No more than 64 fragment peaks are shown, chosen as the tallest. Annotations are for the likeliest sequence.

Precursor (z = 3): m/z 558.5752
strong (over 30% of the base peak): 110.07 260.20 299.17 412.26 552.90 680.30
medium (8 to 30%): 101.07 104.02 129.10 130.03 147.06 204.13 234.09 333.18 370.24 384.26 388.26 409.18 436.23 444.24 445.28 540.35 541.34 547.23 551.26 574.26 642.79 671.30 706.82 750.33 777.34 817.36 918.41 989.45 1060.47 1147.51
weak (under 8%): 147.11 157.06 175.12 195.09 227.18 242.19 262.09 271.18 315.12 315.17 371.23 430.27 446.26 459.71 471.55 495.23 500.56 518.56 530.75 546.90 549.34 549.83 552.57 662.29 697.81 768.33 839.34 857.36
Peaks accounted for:
680.30,y5
552.90,precursor-NH3+++
110.07,imm. H
409.18,y6++
551.26,y4
706.82,y13++
574.26,y10++
436.23,y3
147.06,a1
671.30,y12++
750.33,y14++
817.36,y6
1147.51,y10
642.79,y11++
918.41,y7
989.45,y8
1060.47,y9
234.09,a2
175.12,y1
552.57,precursor-H2O+++
839.34,b9-H2O
471.55,y13+++
195.09,int GH
500.56,y14+++
662.29,y5-H2O
530.75,y9++
262.09,b2
697.81,y13-H2O++
857.36,b9
495.23,y8++
459.71,y7++
Peptide call: C(pam)SAGHSAATHEDFNR [probable]
Modified residues: propionamide on C1
Chemical formula: C67H100N24O25S
Precursor error: +1.5 ppm
Share of listed intensity explained: 44%
Backbone bonds with an ion: 13 of 14
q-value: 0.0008
Measured neutral mass: 1672.704 Da

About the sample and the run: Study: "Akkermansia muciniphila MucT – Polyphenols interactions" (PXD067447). Biological source: Akkermansia muciniphila ATCC BAA-835. The sample: strain: MucT (ATCC BAA-835); material: cells; medium: basal medium; treatment: vehicle control; time: 21 h. The peptides result from digestion with trypsin. Measured on Orbitrap Exploris 480 (HCD).